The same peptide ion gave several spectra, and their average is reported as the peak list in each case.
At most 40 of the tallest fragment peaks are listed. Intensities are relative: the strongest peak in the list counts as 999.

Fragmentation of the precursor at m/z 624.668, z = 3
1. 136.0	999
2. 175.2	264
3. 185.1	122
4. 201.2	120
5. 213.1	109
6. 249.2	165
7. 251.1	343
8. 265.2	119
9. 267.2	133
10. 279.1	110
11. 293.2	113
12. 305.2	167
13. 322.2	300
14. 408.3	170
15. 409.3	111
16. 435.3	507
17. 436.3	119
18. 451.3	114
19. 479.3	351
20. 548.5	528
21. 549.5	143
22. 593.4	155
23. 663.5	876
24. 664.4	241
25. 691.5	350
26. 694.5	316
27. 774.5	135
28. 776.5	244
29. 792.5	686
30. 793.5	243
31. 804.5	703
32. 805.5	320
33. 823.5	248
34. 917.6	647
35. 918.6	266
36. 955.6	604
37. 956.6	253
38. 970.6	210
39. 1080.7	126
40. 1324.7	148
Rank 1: VIEHPDILYEDIIFR
Chance of being right: 0.99
Other possibilities: nothing close
Mods: none
Chemical formula: C88H134N20O25
Calculated mass: 1870.9829 Da
Stretches of unproven order: V1-I2, E3-H4, P5-D6
Peak labels:
175.2: y1
322.2: y2
435.3: y3
548.5: y4
663.5: y5
792.5: y6
955.6: y7
213.1: b2
479.3: b4
691.5: b6
804.5: b7
917.6: b8
1080.7: b9
1324.7: b11
305.2: y2-NH3
774.5: y6-H2O
185.1: a2
451.3: a4
136.0: imm(Y)
436.3: y3 13C
549.5: y4 13C
664.4: y5 13C
793.5: y6 13C
805.5: b7 13C
918.6: b8 13C
956.6: y7 13C

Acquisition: Source species: Zea mays. The spectra were recorded with HCD fragmentation. Low-resolution MS/MS; allow 0.5 m/z on fragment masses.